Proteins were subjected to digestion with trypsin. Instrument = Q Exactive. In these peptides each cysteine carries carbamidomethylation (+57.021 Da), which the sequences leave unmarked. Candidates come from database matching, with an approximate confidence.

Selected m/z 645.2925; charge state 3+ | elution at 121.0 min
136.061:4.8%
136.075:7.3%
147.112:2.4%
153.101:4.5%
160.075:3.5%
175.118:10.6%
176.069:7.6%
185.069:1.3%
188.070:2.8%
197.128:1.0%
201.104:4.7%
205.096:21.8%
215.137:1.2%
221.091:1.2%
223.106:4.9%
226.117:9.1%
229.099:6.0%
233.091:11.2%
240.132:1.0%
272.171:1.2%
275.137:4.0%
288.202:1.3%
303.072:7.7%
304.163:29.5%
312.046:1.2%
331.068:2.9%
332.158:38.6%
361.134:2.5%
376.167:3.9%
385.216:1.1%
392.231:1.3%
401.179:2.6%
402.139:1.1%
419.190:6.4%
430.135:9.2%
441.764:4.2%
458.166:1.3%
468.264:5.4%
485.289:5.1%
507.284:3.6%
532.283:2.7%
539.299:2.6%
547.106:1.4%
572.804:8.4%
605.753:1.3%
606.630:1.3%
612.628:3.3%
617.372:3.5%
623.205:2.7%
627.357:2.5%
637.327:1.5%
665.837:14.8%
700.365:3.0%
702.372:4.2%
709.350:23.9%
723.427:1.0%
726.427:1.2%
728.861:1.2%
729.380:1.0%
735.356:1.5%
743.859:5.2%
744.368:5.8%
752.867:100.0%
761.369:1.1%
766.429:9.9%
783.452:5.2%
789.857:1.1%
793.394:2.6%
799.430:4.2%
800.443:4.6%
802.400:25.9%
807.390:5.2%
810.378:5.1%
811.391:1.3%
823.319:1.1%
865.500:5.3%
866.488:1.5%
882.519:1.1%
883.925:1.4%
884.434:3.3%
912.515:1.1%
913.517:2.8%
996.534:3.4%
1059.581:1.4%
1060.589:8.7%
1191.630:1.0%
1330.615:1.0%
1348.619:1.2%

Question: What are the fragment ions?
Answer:
m/z 175.12: y1 +R
m/z 485.29: y4 +PGR
m/z 726.43: y7 +GLA
m/z 783.45: y8 +G
m/z 392.23: y8 2+
m/z 882.52: y9 +V
m/z 441.76: y9 2+
m/z 507.28: y10 2+ +M
m/z 572.80: y11 2+ +M
m/z 637.33: y12 2+ +E
m/z 665.84: y13 2+ +G
m/z 709.35: y14 2+ +S
m/z 752.87: y15 2+ +S
m/z 802.40: y16 2+ +V
m/z 883.93: y17 2+ +Y
m/z 331.07: b2 +S[+79.9663]Y
m/z 430.14: b3 +V
m/z 468.26: y4-NH3
m/z 539.30: y5-NH3
m/z 766.43: y8-NH3
m/z 865.50: y9-NH3
m/z 996.53: y10-NH3
m/z 743.86: y15-H2O 2+
m/z 793.39: y16-H2O 2+
m/z 233.09: b2-H3PO4
m/z 332.16: b3-H3PO4
m/z 419.19: b4-H3PO4
m/z 823.32: b8-H3PO4
m/z 303.07: a2
m/z 402.14: a3
m/z 612.63: p-H3PO4 3+
m/z 226.12: int APG
m/z 361.13: int SSGE
m/z 136.08: imm(Y)
m/z 744.37: y15-H2O 2+ isotope

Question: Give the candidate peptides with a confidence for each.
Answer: S[+79.9663]YVSSGEMMVGGLAPGRR (secure)

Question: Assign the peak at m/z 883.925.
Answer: The ion y17 2+ gives the peak at m/z 883.925; it corresponds to the last 17 residues (YVSSGEMMVGGLAPGRR), charge 2+.

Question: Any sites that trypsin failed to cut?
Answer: No cut occurred after R17, so the count is 1.

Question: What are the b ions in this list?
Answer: b2 and b3.